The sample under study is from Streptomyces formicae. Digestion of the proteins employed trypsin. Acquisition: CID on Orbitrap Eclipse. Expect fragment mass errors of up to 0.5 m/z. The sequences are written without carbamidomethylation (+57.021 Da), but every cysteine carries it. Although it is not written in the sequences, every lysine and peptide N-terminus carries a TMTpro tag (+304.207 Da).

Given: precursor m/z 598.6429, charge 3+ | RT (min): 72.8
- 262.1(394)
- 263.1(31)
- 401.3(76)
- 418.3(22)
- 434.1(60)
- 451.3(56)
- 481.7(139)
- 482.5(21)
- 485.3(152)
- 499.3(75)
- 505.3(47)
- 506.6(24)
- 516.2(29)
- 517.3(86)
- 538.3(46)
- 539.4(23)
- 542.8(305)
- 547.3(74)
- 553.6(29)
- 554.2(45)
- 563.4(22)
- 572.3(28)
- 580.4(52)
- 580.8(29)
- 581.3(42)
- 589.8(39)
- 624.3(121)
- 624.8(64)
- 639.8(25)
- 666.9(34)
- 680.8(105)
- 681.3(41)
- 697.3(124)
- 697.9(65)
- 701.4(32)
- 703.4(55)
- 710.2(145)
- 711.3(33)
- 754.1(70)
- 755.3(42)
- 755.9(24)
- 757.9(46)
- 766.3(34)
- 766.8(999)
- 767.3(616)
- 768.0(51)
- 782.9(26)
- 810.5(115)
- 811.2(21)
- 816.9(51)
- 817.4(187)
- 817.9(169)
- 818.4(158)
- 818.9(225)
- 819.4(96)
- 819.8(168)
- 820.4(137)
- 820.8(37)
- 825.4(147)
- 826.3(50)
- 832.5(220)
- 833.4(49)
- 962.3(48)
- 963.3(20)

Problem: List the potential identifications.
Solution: LVWEHDYLGDSR
Confidence in the match: 99%

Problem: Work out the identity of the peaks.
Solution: y2+ = 262.1, b1+ = 418.3, y4+ = 434.1, y8++ = 481.7, b5++ = 485.3, b2+ = 517.3, b6++ = 542.8, y5+ = 547.3, b7++ = 624.3, b8++ = 680.8, b3+ = 703.4, y6+ = 710.2, y6+ isotope = 711.3, b10++ = 766.8, b11++ = 810.5, y7+ = 825.4, y7+ isotope = 826.3, b4+ = 832.5, b4+ isotope = 833.4

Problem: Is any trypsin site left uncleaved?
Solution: None present.

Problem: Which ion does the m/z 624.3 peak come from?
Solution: The ion b7++ gives the peak at m/z 624.3; it corresponds to the first 7 residues (LVWEHDY), charge 2+.